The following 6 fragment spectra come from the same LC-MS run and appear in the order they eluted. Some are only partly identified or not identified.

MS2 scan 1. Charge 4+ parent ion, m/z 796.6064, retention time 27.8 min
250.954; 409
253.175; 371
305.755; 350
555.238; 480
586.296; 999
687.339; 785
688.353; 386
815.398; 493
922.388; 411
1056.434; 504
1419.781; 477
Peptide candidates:
1. EEEKM(ox)QVDQEEPHVEEQQQQTPAENR as its M+2 isotope [55%]
2. anything else [45%]
Labelled peaks:
| m/z | ion |
|---|---|
| 586.296 | y5 |
| 687.339 | y6 |
| 815.398 | y7 |

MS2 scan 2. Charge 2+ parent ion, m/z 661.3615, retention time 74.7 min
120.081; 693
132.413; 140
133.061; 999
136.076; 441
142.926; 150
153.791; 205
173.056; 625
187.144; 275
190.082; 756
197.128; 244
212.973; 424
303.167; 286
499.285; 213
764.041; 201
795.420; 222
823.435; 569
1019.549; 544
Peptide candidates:
1. YPPGPTPLPVLGN [90%]
Intensity explained: 67%
Taxon: Bos taurus
Order taken from the database: Y1-L8, P9-V10
Labelled peaks:
| m/z | ion |
|---|---|
| 133.061 | y1 |
| 190.082 | y2 |
| 303.167 | y3 |
| 499.285 | y5 |
| 823.435 | b8 |
| 1019.549 | b10 |
| 173.056 | y2-NH3 |
| 197.128 | internal-PV |
| 136.076 | imm. Y |

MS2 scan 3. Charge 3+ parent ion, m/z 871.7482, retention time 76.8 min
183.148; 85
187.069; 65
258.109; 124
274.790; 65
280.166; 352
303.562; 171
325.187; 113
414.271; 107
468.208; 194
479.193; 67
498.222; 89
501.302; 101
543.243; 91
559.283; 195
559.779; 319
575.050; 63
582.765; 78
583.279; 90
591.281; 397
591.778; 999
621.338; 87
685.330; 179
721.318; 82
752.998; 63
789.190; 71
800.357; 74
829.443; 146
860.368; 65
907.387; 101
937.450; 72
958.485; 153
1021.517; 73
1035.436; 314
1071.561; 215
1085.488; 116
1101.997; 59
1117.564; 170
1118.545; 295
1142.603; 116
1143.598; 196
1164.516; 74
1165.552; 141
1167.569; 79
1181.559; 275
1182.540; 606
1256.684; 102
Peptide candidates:
1. FAMELEGEQPLSVPPSTN(deam)SM(ox)LYR [90%]
Intensity explained: 39%
Taxon: Bos taurus
Order taken from the database: F1-E4, L5-E6, G7-E8, P10-V13, P15-T17, S19-R23
Labelled peaks:
| m/z | ion |
|---|---|
| 685.330 | y5 |
| 800.357 | y6 |
| 1085.488 | y9 |
| 543.243 | y9++ |
| 1182.540 | y10 |
| 591.778 | y10++ |
| 479.193 | b4 |
| 721.318 | b6 |
| 907.387 | b8 |
| 1035.436 | b9 |
| 1118.545 | y10-CH4SO |
| 582.765 | y10-H2O++ |

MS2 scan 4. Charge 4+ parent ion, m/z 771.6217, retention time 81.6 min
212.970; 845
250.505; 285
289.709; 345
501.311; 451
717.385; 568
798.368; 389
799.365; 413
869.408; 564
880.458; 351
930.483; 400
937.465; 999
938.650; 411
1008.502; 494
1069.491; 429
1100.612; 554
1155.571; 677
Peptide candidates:
1. AEPPQC(pam)TSLAWSADGQTLFAGYTDNLVR as its M+1 isotope [90%]
Intensity explained: 44%
Taxon: Bos taurus
Order taken from the database: A1-A10, W11-L18, G21-Y22, T23-D24, N25-R28
Labelled peaks:
| m/z | ion |
|---|---|
| 501.311 | y4 |
| 717.385 | y6 |
| 937.465 | y8 |
| 1008.502 | y9 |
| 1155.571 | y10 |
| 1069.491 | b10 |

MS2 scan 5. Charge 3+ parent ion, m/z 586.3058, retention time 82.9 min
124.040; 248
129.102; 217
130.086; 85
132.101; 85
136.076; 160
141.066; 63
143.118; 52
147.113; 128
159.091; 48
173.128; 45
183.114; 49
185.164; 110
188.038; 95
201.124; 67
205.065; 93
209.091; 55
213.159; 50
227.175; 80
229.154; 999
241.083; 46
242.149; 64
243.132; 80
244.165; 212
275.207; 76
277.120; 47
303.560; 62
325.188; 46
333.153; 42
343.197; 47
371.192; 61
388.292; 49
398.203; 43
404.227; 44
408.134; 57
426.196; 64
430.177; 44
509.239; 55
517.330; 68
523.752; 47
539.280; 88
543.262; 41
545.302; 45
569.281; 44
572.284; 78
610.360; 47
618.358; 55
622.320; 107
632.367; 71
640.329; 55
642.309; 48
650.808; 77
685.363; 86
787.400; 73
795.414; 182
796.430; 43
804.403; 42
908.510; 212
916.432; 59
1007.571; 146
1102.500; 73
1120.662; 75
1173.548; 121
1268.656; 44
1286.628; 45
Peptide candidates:
1. LPDNVTFEEGALIEPL [99%]
Intensity explained: 32%
Taxon: Bos taurus
Order taken from the database: L1-V5, E9-G10, I13-E14
Labelled peaks:
| m/z | ion |
|---|---|
| 132.101 | y1 |
| 229.154 | y2 |
| 539.280 | b5 |
| 640.329 | b6 |
| 787.400 | b7 |
| 916.432 | b8 |
| 1102.500 | b10 |
| 1173.548 | b11 |
| 1286.628 | b12 |
| 622.320 | b6-H2O |
| 242.149 | internal-GAL |
| 371.192 | internal-EGAL |
| 426.196 | internal-PDNV |

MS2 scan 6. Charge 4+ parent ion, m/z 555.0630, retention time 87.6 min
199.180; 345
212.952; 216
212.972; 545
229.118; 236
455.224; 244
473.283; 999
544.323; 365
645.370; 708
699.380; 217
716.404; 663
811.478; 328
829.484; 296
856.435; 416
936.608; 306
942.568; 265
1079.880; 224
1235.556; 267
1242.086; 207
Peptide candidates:
1. KLDELQEFSAIILATAGLQR as its M+1 isotope [90%]
Intensity explained: 66%
Taxon: Bos taurus
Order taken from the database: K1-E7, F8-I11, G17-R20
Labelled peaks:
| m/z | ion |
|---|---|
| 473.283 | y4 |
| 544.323 | y5 |
| 645.370 | y6 |
| 716.404 | y7 |
| 829.484 | y8 |
| 942.568 | y9 |
| 856.435 | b7 |
| 699.380 | y7-NH3 |
| 811.478 | y8-H2O |
| 229.118 | internal-LD |

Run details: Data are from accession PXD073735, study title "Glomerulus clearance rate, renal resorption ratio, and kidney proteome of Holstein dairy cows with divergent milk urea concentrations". Biological source: Bos taurus. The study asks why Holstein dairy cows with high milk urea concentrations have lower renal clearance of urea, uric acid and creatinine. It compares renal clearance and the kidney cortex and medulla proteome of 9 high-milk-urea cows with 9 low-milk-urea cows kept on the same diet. Conditions of this sample: strain: German Holstein; material: kidney cortex and medulla; medium: total mixed ration, 15% crude protein. Cleavage enzyme: trypsin. The experiment used Q Exactive HF as its mass spectrometer.